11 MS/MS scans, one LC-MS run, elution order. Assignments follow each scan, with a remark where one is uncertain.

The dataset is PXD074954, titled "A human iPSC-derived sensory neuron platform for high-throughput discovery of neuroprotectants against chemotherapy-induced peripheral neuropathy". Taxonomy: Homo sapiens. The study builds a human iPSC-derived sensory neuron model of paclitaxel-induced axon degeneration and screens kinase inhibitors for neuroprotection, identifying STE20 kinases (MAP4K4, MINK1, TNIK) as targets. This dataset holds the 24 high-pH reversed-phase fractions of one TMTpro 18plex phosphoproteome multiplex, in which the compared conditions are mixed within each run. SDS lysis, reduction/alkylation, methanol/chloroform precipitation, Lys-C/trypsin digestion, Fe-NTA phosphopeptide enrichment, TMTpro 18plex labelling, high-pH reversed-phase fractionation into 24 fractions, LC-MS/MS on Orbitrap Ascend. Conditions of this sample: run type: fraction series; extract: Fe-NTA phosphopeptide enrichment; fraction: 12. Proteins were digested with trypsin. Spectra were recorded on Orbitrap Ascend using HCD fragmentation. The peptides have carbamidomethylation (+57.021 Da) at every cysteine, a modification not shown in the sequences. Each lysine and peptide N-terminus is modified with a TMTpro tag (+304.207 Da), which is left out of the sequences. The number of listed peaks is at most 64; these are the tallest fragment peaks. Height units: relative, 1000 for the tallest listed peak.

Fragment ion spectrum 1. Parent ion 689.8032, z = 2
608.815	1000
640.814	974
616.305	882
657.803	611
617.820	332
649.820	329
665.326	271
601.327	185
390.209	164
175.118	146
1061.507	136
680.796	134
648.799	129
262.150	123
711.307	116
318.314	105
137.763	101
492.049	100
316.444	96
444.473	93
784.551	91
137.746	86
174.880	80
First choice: SGM(ox)S(ph)PEQSR [90%]; S(ph)GM(ox)SPEQSR [10%]
These differ only in where the modification sits.
Share of listed intensity explained: 53%
Assigned peaks (first sequence):
mz,ion
175.118,y1
262.150,y2
390.209,y3
616.305,y5
665.326,b4-H3PO4
640.814,parent-H3PO4^2
657.803,parent-CH4SO^2
680.796,parent-H2O^2

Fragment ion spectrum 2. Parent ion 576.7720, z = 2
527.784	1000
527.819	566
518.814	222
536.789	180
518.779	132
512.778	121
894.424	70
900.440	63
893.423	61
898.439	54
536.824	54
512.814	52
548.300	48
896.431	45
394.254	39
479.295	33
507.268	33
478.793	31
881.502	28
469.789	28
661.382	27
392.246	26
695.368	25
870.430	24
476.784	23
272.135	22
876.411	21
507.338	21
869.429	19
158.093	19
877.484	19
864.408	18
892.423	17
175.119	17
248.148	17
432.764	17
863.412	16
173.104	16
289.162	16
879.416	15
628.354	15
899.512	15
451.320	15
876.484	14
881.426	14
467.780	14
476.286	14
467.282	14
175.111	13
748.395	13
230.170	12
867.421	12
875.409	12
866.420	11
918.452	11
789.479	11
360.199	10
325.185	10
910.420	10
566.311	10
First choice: SSS(ph)FAGGR [60%]; SS(ph)SFAGGR [35%]
These differ only in where the modification sits.
Assigned peaks (first sequence):
mz,ion
175.119,y1
289.162,y3
360.199,y4
507.268,y5
392.246,b1
158.093,y1-NH3
272.135,y3-NH3
548.300,b3-H3PO4
695.368,b4-H3PO4
527.784,parent-H3PO4^2

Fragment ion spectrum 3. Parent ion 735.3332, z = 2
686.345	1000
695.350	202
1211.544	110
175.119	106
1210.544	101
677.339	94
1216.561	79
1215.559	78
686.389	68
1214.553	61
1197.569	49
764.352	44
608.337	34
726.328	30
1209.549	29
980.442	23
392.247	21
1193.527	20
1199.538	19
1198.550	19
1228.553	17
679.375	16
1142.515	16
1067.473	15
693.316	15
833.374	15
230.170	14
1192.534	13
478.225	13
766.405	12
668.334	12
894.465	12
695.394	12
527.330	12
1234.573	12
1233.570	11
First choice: SFS(ph)ASQSTDR [98%]
Share of listed intensity explained: 58%
Assigned peaks:
mz,ion
175.119,y1
478.225,y4
693.316,y6
764.352,y7
392.247,b1
833.374,y8-H3PO4
980.442,y9-H3PO4
608.337,b3-H3PO4
679.375,b4-H3PO4
766.405,b5-H3PO4
894.465,b6-H3PO4
1197.569,b9-H3PO4
686.345,parent-H3PO4^2
726.328,parent-H2O^2

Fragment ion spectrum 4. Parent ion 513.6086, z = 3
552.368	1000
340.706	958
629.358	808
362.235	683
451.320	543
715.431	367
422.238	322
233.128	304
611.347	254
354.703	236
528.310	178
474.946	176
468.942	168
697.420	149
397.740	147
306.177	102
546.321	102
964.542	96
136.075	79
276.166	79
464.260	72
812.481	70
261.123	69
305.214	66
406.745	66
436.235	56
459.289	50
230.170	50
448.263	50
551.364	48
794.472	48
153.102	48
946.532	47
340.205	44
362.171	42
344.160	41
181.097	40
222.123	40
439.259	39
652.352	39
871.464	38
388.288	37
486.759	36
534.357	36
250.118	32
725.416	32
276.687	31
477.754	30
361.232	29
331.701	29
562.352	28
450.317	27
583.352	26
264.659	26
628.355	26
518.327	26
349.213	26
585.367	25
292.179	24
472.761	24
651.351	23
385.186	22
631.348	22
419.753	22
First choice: GPST(ph)PYTK [95%]
Share of listed intensity explained: 59%
Assigned peaks:
mz,ion
451.320,y1
552.368,y2
276.687,y2^2
715.431,y3
812.481,y4
406.745,y4^2
362.235,b1
459.289,b2
546.321,b3
534.357,y2-H2O
697.420,y3-H2O
349.213,y3-H2O^2
794.472,y4-H2O
397.740,y4-H2O^2
448.263,y5-H3PO4^2
528.310,b3-H2O
629.358,b4-H3PO4
518.327,a3
233.128,internal PY-CO
261.123,internal PY
344.160,internal PYT-H2O
362.171,internal PYT
136.075,imm(Y)
305.214,cleaved tag

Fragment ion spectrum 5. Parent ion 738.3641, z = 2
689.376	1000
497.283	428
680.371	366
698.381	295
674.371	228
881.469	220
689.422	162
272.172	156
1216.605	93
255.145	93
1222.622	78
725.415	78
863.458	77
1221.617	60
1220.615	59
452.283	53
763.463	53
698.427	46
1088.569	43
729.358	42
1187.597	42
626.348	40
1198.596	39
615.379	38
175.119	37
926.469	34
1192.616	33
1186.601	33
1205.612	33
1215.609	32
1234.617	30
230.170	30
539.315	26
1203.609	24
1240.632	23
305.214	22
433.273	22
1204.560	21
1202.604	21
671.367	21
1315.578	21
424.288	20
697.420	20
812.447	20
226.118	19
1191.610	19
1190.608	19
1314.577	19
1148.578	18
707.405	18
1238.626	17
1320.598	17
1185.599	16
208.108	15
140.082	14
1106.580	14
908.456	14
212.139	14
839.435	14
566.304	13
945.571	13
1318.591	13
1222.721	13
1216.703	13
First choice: FSSVSS(ph)PQPR [99%]
Share of listed intensity explained: 52%
Assigned peaks:
mz,ion
175.119,y1
272.172,y2
497.283,y4
452.283,b1
539.315,b2
626.348,b3
725.415,b4
812.447,b5
1204.560,b8
255.145,y2-NH3
566.304,y5-H3PO4
839.435,y8-H3PO4
926.469,y9-H3PO4
707.405,b4-H2O
881.469,b6-H3PO4
1106.580,b8-H3PO4
424.288,a1
697.420,a4
689.376,parent-H3PO4^2
729.358,parent-H2O^2
226.118,internal PQ
305.214,cleaved tag

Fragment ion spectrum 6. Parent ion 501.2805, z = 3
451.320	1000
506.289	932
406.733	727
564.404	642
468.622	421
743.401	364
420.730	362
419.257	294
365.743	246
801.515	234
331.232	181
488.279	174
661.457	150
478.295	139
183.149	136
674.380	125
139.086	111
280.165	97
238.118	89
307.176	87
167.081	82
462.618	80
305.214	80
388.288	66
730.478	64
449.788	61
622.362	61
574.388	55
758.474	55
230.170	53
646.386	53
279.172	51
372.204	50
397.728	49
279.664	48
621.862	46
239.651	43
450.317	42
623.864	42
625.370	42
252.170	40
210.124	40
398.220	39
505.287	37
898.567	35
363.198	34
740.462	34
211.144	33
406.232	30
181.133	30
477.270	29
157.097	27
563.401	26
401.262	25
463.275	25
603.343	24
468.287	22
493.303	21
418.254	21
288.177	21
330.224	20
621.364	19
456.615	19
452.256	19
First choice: NSPAS(ph)PLK [99%]
Share of listed intensity explained: 65%
Assigned peaks:
mz,ion
451.320,y1
564.404,y2
661.457,y3
331.232,y3^2
419.257,b1
506.289,b2
603.343,b3
674.380,b4
730.478,y4-H3PO4
365.743,y4-H3PO4^2
801.515,y5-H3PO4
401.262,y5-H3PO4^2
898.567,y6-H3PO4
449.788,y6-H3PO4^2
493.303,y7-H3PO4^2
488.279,b2-H2O
743.401,b5-H3PO4
478.295,a2
646.386,a4
468.622,parent-H3PO4^3
183.149,internal PL-CO
211.144,internal PL
305.214,cleaved tag

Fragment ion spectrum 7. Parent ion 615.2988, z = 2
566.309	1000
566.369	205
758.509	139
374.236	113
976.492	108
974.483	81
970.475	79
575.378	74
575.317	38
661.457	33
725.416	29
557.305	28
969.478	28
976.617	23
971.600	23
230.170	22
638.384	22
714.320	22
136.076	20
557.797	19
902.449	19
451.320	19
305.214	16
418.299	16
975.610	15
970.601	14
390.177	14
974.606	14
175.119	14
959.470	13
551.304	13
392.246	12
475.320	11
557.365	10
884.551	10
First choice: LGYSYS(ph)R [90%]
Share of listed intensity explained: 50%
Assigned peaks:
mz,ion
175.119,y1
418.299,b1
475.320,b2
638.384,b3
725.416,b4
714.320,y6-H3PO4
566.309,parent-H3PO4^2
136.076,imm(Y)
305.214,cleaved tag

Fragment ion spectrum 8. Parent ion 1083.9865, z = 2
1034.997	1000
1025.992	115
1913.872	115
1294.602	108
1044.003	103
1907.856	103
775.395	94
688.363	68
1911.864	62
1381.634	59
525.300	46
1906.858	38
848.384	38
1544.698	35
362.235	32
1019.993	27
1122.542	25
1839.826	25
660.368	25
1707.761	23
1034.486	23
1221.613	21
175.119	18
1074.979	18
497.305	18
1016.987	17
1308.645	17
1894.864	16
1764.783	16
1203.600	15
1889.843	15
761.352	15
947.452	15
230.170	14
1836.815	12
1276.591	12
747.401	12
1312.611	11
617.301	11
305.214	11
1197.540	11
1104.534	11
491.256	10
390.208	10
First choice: GYYSPYSVSGSGS(ph)TAGSR [75%]; GYYSPYSVSGS(ph)GSTAGSR [20%]
These differ only in where the modification sits.
Assigned peaks (first sequence):
mz,ion
175.119,y1
390.208,y4
491.256,y5
362.235,b1
525.300,b2
688.363,b3
775.395,b4
1122.542,b7
1221.613,b8
1308.645,b9
617.301,y7-H3PO4
761.352,y9-H3PO4
848.384,y10-H3PO4
947.452,y11-H3PO4
1034.486,y12-H3PO4
1197.540,y13-H3PO4
1294.602,y14-H3PO4
1381.634,y15-H3PO4
1544.698,y16-H3PO4
1707.761,y17-H3PO4
1104.534,b7-H2O
1203.600,b8-H2O
1894.864,b17-H3PO4
497.305,a2
660.368,a3
747.401,a4
1034.997,parent-H3PO4^2
1074.979,parent-H2O^2
305.214,cleaved tag

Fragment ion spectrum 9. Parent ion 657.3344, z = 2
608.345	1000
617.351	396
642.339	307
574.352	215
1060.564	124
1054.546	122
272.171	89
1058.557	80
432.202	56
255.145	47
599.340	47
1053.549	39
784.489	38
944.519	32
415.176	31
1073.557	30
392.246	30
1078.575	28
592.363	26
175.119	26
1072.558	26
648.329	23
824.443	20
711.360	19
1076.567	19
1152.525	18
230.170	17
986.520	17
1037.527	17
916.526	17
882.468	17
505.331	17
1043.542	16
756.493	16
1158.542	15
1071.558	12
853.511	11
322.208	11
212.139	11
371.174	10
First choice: SLS(ph)PICPR [99%]
Share of listed intensity explained: 64%
Assigned peaks:
mz,ion
175.119,y1
272.171,y2
432.202,y3
642.339,y5
392.246,b1
505.331,b2
882.468,b5
255.145,y2-NH3
415.176,y3-NH3
711.360,y6-H3PO4
824.443,y7-H3PO4
574.352,b3-H3PO4
784.489,b5-H3PO4
944.519,b6-H3PO4
608.345,parent-H3PO4^2
648.329,parent-H2O^2
371.174,internal PIC

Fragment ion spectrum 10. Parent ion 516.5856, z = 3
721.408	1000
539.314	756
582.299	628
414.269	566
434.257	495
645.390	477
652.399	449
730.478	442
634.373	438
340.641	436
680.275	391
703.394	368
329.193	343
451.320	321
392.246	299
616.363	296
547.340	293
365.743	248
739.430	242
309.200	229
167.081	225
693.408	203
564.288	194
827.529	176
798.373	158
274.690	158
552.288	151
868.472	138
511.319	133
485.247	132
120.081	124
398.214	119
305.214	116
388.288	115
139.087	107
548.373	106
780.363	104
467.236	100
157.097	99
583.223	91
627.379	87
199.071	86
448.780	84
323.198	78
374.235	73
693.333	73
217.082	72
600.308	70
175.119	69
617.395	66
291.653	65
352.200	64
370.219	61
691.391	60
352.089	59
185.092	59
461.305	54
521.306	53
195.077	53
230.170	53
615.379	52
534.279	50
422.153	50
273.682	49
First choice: SFLSEPSS(ph)PGR [95%]
Share of listed intensity explained: 41%
Assigned peaks:
mz,ion
175.119,y1
329.193,y3
583.223,y5
680.275,y6
340.641,y6^2
392.246,b1
539.314,b2
652.399,b3
739.430,b4
868.472,b5
398.214,y4-H3PO4
485.247,y5-H3PO4
582.299,y6-H3PO4
291.653,y6-H3PO4^2
798.373,y8-H3PO4
521.306,b2-H2O
511.319,a2
157.097,internal PS-CO
167.081,internal PS-H2O
185.092,internal PS
199.071,internal SE-H2O
217.082,internal SE
352.089,internal PSS(ph)
120.081,imm(F)
305.214,cleaved tag

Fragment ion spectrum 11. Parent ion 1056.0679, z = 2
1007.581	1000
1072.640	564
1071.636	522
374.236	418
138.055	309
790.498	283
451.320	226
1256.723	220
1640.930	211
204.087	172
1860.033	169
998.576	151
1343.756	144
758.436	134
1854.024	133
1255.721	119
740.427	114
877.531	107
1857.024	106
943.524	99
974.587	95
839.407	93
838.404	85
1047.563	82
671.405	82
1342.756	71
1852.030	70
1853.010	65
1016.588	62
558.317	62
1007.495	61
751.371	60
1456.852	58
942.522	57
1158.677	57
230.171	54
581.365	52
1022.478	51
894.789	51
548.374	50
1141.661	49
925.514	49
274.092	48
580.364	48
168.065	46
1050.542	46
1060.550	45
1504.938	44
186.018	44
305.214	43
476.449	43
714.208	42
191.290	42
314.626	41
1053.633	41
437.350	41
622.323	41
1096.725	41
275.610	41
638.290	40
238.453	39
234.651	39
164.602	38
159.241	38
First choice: S(ph)PSLSPSPPSPLEK [99%]
Share of listed intensity explained: 37%
Assigned peaks:
mz,ion
451.320,y1
580.364,y2
790.498,y4
877.531,y5
974.587,y6
1071.636,y7
1158.677,y8
1255.721,y9
1342.756,y10
1053.633,y7-H2O
558.317,b3-H3PO4
638.290,b3-H2O
671.405,b4-H3PO4
751.371,b4-H2O
758.436,b5-H3PO4
838.404,b5-H2O
942.522,b7-H3PO4
1047.563,parent-NH3^2
305.214,cleaved tag
1072.640,y7+i